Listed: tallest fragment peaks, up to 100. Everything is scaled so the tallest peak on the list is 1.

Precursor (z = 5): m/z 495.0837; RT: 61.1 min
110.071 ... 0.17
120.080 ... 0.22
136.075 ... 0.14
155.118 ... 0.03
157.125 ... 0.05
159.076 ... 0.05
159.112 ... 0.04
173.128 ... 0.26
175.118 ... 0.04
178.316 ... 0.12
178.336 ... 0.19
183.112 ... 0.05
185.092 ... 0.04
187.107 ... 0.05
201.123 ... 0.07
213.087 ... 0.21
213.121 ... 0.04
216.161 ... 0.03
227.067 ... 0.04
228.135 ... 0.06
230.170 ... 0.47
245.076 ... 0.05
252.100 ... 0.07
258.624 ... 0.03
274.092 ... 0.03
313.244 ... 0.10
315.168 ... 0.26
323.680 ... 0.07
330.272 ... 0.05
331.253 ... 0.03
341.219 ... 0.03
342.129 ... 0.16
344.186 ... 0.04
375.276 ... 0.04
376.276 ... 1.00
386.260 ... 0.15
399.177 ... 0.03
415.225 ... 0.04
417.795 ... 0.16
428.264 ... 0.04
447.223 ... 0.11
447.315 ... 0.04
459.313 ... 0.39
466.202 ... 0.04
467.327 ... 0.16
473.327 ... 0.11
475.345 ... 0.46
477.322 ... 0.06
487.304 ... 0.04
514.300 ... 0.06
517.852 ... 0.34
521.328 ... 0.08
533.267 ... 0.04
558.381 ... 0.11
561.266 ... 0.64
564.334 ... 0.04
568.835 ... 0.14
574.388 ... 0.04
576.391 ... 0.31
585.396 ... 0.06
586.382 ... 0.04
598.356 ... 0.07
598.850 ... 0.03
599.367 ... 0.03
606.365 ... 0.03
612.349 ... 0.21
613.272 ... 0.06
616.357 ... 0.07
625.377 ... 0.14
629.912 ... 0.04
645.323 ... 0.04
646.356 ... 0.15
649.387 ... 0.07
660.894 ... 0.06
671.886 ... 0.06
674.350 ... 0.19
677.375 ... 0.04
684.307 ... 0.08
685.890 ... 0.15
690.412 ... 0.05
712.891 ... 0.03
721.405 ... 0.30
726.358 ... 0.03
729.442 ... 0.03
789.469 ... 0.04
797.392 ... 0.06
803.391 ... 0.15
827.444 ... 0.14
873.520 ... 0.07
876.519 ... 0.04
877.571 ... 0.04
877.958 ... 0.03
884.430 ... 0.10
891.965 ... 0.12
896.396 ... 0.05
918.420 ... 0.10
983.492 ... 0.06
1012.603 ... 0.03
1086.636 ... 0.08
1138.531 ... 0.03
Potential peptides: {"VSLDVNHFAPDELTVK[TMT6plex]TK[TMT6plex]": "99%"}
Mods: a TMT 6/10/11-plex tag on K16 and a TMT 6/10/11-plex tag on K18
Calculated mass: 2470.3837 Da
Precursor mass error: -0.6 ppm
Share of listed intensity explained: 32%
Cleavages seen: 8 of 17
Protein: Heat shock protein beta-1 (HSPB1, P04792)
Species: Homo sapiens
Neutral mass: 2470.382 Da
Annotated peaks:
y(1)	376.28
y(2)	477.32
y(3)++	417.80
y(4)++	467.33
y(5)++	517.85
y(6)++	574.39
b(2)	187.11
b(9)	983.49
y(2)-H2O	459.31
y(7)-H2O++	629.91
a(2)	159.11
int(PDE)	342.13
int(NHF)	399.18
int(DVNH)	466.20
int(TVK[TMT6plex])	558.38
H immonium	110.07
F immonium	120.08
tag ion	230.17

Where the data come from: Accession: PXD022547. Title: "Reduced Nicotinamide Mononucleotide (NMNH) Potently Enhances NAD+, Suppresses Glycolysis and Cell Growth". Organism: Homo sapiens. The sample: material: cultured cells. The digest was prepared with trypsin. The spectra come from Orbitrap Fusion Lumos, and fragmentation was by HCD.